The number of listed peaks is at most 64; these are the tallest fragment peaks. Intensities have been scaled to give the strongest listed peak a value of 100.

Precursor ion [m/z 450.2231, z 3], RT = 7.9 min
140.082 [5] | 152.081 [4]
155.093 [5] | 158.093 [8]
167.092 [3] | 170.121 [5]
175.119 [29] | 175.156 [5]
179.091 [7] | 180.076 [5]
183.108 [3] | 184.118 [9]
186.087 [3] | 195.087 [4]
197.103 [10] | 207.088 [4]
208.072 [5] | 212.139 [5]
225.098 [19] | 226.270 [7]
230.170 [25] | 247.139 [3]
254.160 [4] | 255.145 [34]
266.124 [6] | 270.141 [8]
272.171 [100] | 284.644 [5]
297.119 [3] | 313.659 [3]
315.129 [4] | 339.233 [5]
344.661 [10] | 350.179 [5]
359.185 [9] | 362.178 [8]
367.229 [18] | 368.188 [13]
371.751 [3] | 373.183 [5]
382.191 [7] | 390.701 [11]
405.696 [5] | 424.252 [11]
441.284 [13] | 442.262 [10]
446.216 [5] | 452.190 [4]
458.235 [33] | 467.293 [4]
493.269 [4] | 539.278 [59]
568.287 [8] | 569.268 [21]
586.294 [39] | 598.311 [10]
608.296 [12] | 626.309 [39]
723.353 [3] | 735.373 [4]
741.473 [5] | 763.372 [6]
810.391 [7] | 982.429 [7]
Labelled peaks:
| m/z | ion |
|---|---|
| 175.119 | y1 +R |
| 626.309 | b4 |
| 313.659 | b4^2 |
| 723.353 | b5 +P |
| 362.178 | b5^2 |
| 390.701 | b6^2 +G |
| 158.093 | y1-NH3 |
| 608.296 | b4-H2O |
| 598.311 | a4 |
| 230.170 | intact tag |
Match: (tmt)-DSGHPGHAEGR
Chance of being right: 0.40
Other possibilities: another sequence or form (prob. 0.60)
Observed mass: 1347.647 Da

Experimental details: Organism(s): Homo sapiens. Sample conditions: strain: SaOS-2; material: osteosarcoma cells; tmt mix: MST4 overexpression and empty vector control, three replicates each. Digested with trypsin. Fragmentation: HCD; instrument: Orbitrap Fusion.